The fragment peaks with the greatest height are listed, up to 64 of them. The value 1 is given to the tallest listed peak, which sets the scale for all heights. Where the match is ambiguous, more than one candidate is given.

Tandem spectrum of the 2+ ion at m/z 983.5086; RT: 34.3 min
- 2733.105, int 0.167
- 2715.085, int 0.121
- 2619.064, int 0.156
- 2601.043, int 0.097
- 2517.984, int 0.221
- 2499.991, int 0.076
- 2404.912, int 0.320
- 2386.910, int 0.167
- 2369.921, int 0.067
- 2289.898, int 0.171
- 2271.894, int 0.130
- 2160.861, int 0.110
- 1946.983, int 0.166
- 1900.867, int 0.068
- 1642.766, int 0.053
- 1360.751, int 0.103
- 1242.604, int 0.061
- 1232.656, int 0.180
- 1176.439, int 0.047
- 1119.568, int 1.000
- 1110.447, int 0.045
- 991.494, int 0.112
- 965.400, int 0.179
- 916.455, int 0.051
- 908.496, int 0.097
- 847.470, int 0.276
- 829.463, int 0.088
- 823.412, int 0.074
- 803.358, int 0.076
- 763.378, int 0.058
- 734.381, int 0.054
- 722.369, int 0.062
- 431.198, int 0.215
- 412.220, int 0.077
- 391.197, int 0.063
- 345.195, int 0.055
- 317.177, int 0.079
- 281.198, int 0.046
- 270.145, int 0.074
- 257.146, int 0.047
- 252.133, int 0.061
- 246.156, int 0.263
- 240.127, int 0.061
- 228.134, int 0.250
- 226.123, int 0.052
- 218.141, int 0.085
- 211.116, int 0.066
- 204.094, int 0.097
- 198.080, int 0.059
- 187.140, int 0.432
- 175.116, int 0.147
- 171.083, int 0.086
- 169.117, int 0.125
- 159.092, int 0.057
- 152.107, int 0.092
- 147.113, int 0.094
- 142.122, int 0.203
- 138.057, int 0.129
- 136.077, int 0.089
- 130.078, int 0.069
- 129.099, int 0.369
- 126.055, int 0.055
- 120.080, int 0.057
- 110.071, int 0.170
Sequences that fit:
* VQYSQKLPQATFEEVAK, probability 0.99
Chemical formula: C89H140N22O28 | Measured neutral mass: 1965.003 Da
Assigned peaks:
- 2733.105, int 0.167 = unassigned
- 2715.085, int 0.121 = unassigned
- 2619.064, int 0.156 = unassigned
- 2601.043, int 0.097 = unassigned
- 2517.984, int 0.221 = unassigned
- 2499.991, int 0.076 = unassigned
- 2404.912, int 0.320 = unassigned
- 2386.910, int 0.167 = unassigned
- 2369.921, int 0.067 = unassigned
- 2289.898, int 0.171 = unassigned
- 2271.894, int 0.130 = unassigned
- 2160.861, int 0.110 = unassigned
- 1946.983, int 0.166 = unassigned
- 1900.867, int 0.068 = unassigned
- 1642.766, int 0.053 = unassigned
- 1360.751, int 0.103 = y12
- 1242.604, int 0.061 = unassigned
- 1232.656, int 0.180 = y11
- 1176.439, int 0.047 = unassigned
- 1119.568, int 1.000 = y10
- 1110.447, int 0.045 = unassigned
- 991.494, int 0.112 = unassigned
- 965.400, int 0.179 = unassigned
- 916.455, int 0.051 = unassigned
- 908.496, int 0.097 = unassigned
- 847.470, int 0.276 = b7
- 829.463, int 0.088 = b7-H2O
- 823.412, int 0.074 = y7
- 803.358, int 0.076 = unassigned
- 763.378, int 0.058 = unassigned
- 734.381, int 0.054 = b6
- 722.369, int 0.062 = y6
- 431.198, int 0.215 = unassigned
- 412.220, int 0.077 = unassigned
- 391.197, int 0.063 = b3
- 345.195, int 0.055 = unassigned
- 317.177, int 0.079 = unassigned
- 281.198, int 0.046 = unassigned
- 270.145, int 0.074 = unassigned
- 257.146, int 0.047 = unassigned
- 252.133, int 0.061 = unassigned
- 246.156, int 0.263 = unassigned
- 240.127, int 0.061 = unassigned
- 228.134, int 0.250 = b2
- 226.123, int 0.052 = unassigned
- 218.141, int 0.085 = unassigned
- 211.116, int 0.066 = unassigned
- 204.094, int 0.097 = unassigned
- 198.080, int 0.059 = unassigned
- 187.140, int 0.432 = unassigned
- 175.116, int 0.147 = unassigned
- 171.083, int 0.086 = unassigned
- 169.117, int 0.125 = unassigned
- 159.092, int 0.057 = unassigned
- 152.107, int 0.092 = unassigned
- 147.113, int 0.094 = y1
- 142.122, int 0.203 = unassigned
- 138.057, int 0.129 = unassigned
- 136.077, int 0.089 = Imm-Y
- 130.078, int 0.069 = unassigned
- 129.099, int 0.369 = unassigned
- 126.055, int 0.055 = unassigned
- 120.080, int 0.057 = Imm-F
- 110.071, int 0.170 = unassigned

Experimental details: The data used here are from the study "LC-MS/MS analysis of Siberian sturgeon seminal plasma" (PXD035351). The sample derives from Acipenser baerii. Peptides were produced with trypsin as the protease. Spectrometer: Orbitrap Exploris 480.